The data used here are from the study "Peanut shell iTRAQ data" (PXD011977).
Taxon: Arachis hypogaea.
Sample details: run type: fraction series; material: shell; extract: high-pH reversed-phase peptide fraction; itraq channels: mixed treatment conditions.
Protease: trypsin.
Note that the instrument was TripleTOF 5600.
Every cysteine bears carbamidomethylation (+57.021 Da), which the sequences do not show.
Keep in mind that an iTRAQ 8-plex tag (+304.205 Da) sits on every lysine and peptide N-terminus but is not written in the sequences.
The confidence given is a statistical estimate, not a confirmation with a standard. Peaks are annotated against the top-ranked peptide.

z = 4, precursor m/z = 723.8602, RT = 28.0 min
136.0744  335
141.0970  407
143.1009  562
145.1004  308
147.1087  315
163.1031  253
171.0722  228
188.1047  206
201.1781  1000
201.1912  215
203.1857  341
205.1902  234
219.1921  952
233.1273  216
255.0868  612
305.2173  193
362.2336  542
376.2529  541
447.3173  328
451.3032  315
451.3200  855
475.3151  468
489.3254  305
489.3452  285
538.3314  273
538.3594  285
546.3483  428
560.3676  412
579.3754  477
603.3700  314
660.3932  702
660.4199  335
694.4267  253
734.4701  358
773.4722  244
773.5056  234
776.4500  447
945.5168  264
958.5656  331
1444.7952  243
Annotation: 451.3200 [y1 +K]; 579.3754 [y3 +GA]; 362.2336 [b1 +G]; 475.3151 [b2 +L]; 546.3483 [b3 +A]; 603.3700 [b4 +G]; 660.3932 [b5 +G]; 773.4722 [b6 +L]; 945.5168 [b8 +N[Deamidated]G]; 447.3173 [a2]
Candidate peptides:
1) GLAGGLN[Deamidated]GLNTSSM[Oxidation]IDGGDFDGAK - 80%
2) another sequence or form - 20%